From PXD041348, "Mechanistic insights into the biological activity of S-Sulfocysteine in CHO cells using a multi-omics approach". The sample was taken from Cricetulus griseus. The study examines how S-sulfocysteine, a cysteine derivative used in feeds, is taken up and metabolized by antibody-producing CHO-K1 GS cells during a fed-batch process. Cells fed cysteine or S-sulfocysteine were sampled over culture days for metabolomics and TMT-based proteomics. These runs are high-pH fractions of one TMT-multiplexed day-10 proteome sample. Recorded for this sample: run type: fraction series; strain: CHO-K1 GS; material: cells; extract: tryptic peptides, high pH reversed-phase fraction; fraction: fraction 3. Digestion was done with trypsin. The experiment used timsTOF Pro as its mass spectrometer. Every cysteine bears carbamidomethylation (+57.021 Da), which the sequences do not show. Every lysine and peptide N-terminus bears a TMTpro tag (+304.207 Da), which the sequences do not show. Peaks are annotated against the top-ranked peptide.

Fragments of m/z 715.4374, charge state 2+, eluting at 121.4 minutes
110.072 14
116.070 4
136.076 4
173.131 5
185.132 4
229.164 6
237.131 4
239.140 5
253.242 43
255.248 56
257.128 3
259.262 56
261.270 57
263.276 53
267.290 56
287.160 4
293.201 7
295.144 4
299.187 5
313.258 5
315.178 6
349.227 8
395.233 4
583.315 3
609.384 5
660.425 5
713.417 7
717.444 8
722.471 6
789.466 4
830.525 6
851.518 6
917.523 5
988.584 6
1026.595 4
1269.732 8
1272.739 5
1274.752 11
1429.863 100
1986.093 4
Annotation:
713.417,y6
1026.595,y9
717.444,b4
830.525,b5
583.315,y5-NH3
1429.863,parent
Putative peptide: VLAELPQSLR
Confidence in the match: fairly high, 90%
Molecular formula: C58[13C]7H113N15[15N]2O18; Precursor mass error: -1.6 ppm; Explained intensity: 21%; Cleavages seen: 3 of 9; Measured neutral mass: 1428.860 Da; Residues the ladder does not order: L2-E4, P6-R10
Probably mixed in: LLEEQLQHEIASK/3 at m/z 716.09, with b3 660.425, y4 722.471, b4 789.466, y5 851.518, b5 917.523